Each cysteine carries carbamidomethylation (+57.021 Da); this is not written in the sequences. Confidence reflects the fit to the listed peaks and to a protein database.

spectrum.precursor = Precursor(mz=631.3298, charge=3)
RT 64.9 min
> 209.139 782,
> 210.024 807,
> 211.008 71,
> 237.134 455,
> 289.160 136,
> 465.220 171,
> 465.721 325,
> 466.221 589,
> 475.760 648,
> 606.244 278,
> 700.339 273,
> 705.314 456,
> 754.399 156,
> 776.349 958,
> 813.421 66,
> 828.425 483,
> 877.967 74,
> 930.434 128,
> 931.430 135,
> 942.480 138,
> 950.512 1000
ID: HVGGTTFLEPVGHRQEK, strong
PTMs: none | Molecular formula: C83H130N26O25 | Cleavages seen: 6 of 16 | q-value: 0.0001 | Protein: Formate-dependent phosphoribosylglycinamide formyltransferase (purT, Q88MW1) | Species: Pseudomonas putida | Residues whose order the peaks leave open: G3-F7, P10-V11, G12-K17
Ions assigned: 209.139 (a2), 237.134 (b2), 475.760 (y8^2+), 700.339 (b7), 754.399 (y6), 813.421 (b8), 828.425 (y15^2+), 877.967 (y16^2+), 950.512 (y8)

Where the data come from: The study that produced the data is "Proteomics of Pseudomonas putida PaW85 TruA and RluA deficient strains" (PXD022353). The specimen is from Pseudomonas putida KT2440. Experimental condition: strain: PaW85 (KT2440 isogenic); material: whole cells; genotype: truA deletion; medium: M9 glucose + casamino acids; time: mid-log phase. Proteolysis: trypsin. Instrument | LTQ Orbitrap XL.